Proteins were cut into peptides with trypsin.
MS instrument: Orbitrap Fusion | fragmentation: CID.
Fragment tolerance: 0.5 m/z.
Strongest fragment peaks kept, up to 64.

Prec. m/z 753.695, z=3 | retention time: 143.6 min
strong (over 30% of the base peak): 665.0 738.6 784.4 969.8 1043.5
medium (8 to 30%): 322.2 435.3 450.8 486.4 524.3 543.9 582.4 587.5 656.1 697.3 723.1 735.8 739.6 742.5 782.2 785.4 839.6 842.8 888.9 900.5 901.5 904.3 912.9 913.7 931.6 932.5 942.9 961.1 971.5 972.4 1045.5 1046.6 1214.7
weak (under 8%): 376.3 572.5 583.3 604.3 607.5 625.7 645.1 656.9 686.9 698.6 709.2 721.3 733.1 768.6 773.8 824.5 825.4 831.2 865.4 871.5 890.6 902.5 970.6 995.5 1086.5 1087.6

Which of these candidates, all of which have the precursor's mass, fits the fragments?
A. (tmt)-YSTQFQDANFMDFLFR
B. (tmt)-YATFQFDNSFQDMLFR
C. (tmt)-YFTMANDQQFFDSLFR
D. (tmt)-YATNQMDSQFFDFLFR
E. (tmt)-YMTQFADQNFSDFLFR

Answer: E
b and y ions matched in the spectrum: 7 for A, 3 for B, 5 for C, 5 for D and 15 for E.

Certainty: 99%
Peak labels: b10++ 738.6 | b14++ 969.8 | y6 784.4 | b9++ 665.0 | b6++ 486.4 | y7 931.6 | y2 322.2 | b6 971.5 | y8 1045.5 | y6 13C 785.4 | y5 697.3 | b5 900.5 | y7 13C 932.5 | b11++ 782.2 | y4 582.4 | b13++ 912.9 | y9++ 587.5 | b12++ 839.6 | y3 435.3 | b5 13C 901.5 | b8 1214.7 | b6 13C 972.4 | b2 524.3 | y8 13C 1046.6 | y10++ 645.1 | b7 1086.5 | y4 13C 583.3